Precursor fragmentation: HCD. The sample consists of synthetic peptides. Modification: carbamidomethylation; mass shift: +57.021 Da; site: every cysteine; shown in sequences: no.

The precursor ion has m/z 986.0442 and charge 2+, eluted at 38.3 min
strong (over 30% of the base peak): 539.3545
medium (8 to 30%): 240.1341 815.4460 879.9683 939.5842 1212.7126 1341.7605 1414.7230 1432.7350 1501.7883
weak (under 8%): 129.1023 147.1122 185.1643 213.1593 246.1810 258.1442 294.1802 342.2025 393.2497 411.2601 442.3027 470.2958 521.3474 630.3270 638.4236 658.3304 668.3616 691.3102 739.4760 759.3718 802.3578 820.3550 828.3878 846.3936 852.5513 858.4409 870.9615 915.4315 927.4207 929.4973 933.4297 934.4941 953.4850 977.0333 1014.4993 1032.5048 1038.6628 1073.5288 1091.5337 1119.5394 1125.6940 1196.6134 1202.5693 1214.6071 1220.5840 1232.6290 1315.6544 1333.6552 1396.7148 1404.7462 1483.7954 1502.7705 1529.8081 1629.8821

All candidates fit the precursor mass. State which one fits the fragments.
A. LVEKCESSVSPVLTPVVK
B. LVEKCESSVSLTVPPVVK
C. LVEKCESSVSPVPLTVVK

It is B, LVEKCESSVSLTVPPVVK.

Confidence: very high
Explained peaks: 129.1023 [y1-H2O] | 147.1122 [y1] | 185.1643 [a2] | 213.1593 [b2] | 240.1341 [int(EK-H2O)] | 246.1810 [y2] | 258.1442 [int(EK)] | 294.1802 [int(VPP)] | 342.2025 [b3] | 393.2497 [int(VPPV)] | 411.2601 [int(LTVP)] | 442.3027 [y4] | 470.2958 [b4] | 539.3545 [y5] | 630.3270 [b5] | 638.4236 [y6] | 658.3304 [b12-H2O^2] | 739.4760 [y7] | 759.3718 [b6] | 815.4460 [y15^2] | 828.3878 [b7-H2O] | 846.3936 [b7] | 852.5513 [y8] | 870.9615 [y16-H2O^2] | 879.9683 [y16^2] | 915.4315 [b8-H2O] | 929.4973 [y17^2] | 933.4297 [b8] | 939.5842 [y9] | 977.0333 [precursor-H2O^2] | 1014.4993 [b9-H2O] | 1032.5048 [b9] | 1038.6628 [y10] | 1091.5337 [a10] | 1119.5394 [b10] | 1125.6940 [y11] | 1212.7126 [y12] | 1214.6071 [b11-H2O] | 1232.6290 [b11] | 1315.6544 [b12-H2O] | 1333.6552 [b12] | 1341.7605 [y13] | 1404.7462 [a13] | 1414.7230 [b13-H2O] | 1432.7350 [b13] | 1483.7954 [y14-H2O] | 1501.7883 [y14] | 1529.8081 [b14] | 1629.8821 [y15]